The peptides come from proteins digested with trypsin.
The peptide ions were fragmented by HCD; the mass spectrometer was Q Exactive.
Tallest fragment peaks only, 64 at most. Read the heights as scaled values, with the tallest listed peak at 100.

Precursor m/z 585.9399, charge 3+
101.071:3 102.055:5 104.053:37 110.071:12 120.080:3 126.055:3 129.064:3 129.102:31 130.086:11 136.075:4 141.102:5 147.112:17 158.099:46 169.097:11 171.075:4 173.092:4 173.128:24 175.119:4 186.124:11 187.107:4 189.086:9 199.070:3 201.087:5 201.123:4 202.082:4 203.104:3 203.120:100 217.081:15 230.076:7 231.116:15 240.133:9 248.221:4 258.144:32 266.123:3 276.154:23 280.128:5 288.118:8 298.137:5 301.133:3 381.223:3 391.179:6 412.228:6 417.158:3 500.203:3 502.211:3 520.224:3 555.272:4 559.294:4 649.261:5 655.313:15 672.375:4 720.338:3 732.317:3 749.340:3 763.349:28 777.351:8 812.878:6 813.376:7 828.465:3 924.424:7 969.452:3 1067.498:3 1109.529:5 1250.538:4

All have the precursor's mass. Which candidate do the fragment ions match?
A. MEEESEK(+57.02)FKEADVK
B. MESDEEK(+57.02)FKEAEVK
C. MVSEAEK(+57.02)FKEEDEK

Candidate C. Matched b and y fragment ions: 2 for A, 2 for B and 13 for C.

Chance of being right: 0.90
Fragment matches: 147.112 y1; 276.154 y2; 391.179 y3; 520.224 y4; 649.261 y5; 777.351 y6; 924.424 y7; 1109.529 y8; 555.272 y8²⁺; 655.313 y10²⁺; 763.349 y12²⁺; 812.878 y13²⁺; 231.116 b2; 129.102 y1-H2O; 130.086 y1-NH3; 258.144 y2-H2O; 502.211 y4-H2O; 732.317 b12-NH3²⁺; 203.120 a2; 169.097 int(VS-H2O); 173.092 int(EA-CO); 187.107 int(VS); 189.086 int(SE-CO); 199.070 int(SE-H2O); 201.087 int(EA); 217.081 int(SE); 288.118 int(SEA); 417.158 int(SEAE); 102.055 Imm-E; 104.053 Imm-M; 120.080 Imm-F; 813.376 y13²⁺ iso1